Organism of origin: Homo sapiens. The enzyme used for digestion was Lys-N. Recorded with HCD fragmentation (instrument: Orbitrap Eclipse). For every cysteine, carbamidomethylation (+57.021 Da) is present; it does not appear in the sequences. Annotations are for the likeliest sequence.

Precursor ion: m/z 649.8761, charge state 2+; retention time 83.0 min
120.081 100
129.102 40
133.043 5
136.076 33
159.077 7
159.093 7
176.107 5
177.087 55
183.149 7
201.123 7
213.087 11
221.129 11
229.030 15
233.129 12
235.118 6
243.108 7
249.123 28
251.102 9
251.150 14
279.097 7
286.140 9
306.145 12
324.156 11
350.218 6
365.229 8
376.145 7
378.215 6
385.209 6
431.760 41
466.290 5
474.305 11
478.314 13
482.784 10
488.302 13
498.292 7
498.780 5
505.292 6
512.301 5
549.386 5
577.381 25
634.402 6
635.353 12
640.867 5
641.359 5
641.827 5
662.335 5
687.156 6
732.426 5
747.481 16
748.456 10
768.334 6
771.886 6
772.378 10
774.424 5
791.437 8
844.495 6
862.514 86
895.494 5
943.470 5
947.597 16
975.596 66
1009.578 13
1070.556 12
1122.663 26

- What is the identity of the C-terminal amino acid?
  Glycine, symbol G.

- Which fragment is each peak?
  120.081 (immonium F); 159.077 (y2-H2O); 177.087 (y2); 221.129 (FT-CO internal); 249.123 (FT internal); 251.150 (HL internal); 286.140 (GID internal); 306.145 (y3-H2O); 324.156 (y3); 350.218 (VHL internal); 365.229 (b3); 385.209 (VGID internal); 431.760 (b8^2); 478.314 (b4); 488.302 (b9^2); 549.386 (a5); 577.381 (b5); 634.402 (b6); 640.867 (precursor-H2O^2); 641.359 (precursor-NH3^2); 747.481 (b7); 844.495 (b8-H2O); 862.514 (b8); 947.597 (a9); 975.596 (b9); 1122.663 (b10)

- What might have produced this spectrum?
  KVHLVGIDIFTG
Match confidence: 99%

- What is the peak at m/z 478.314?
  The peak at m/z 478.314 belongs to b4, i.e. the first 4 residues (KVHL), charge 1+.

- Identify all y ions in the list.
  y2 and y3.

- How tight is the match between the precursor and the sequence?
  The expected m/z is 649.8770, making the error -1.4 ppm.

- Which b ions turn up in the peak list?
  b3, b4, b5, b6, b7, b8, b9 and b10.